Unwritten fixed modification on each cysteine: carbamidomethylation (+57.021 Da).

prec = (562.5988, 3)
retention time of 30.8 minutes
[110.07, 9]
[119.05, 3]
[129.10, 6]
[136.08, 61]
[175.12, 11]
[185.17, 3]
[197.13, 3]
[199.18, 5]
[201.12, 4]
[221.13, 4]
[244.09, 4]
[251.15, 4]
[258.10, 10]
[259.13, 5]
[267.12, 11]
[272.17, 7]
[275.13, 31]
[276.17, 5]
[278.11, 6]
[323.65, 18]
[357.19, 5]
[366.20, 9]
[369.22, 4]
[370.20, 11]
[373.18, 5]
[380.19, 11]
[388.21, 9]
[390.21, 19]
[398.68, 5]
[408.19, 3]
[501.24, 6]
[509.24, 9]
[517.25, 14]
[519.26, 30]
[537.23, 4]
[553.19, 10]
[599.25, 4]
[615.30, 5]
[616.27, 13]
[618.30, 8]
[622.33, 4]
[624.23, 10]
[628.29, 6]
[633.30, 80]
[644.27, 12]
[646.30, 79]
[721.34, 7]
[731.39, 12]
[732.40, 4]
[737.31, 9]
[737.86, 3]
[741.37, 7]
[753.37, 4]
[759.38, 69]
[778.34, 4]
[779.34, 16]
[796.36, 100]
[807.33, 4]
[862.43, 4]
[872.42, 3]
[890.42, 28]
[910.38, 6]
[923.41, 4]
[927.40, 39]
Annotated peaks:
y1: 175.12
y2: 276.17
y3: 390.21
y4: 519.26
y5: 633.30
y6: 796.36
y6(2+): 398.68
y7: 927.40
b2: 275.13
b3: 388.21
b4: 517.25
b4(2+): 259.13
b5: 646.30
b5(2+): 323.65
b6: 759.38
b6(2+): 380.19
b7: 890.42
y3-NH3: 373.18
y4-H2O: 501.24
y5-NH3: 616.27
y6-H2O: 778.34
y6-NH3: 779.34
y7-NH3: 910.38
b3-H2O: 370.20
b5-H2O: 628.29
b6-H2O: 741.37
b7-H2O: 872.42
a5: 618.30
a6: 731.39
a7: 862.43
internal-NE: 244.09
internal-HL: 251.15
internal-YN: 278.11
internal-HLEE: 509.24
immonium H: 110.07
immonium Y: 136.08
Proposed peptide: HHLEEIMYNENTR
Conf.: firm
PTMs: none
Molecular formula: C71H108N22O24S
Precursor mass error: +7.0 ppm
Intensity explained: 82%
Bond coverage: 11 of 12
Protein match: GATOR1 complex protein NPRL3 (NPRL3, Q12980)
Position in protein: 524-536
Protein's organism: Homo sapiens

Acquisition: Source species: Homo sapiens. The protease used was trypsin. Fragmentation technique: HCD.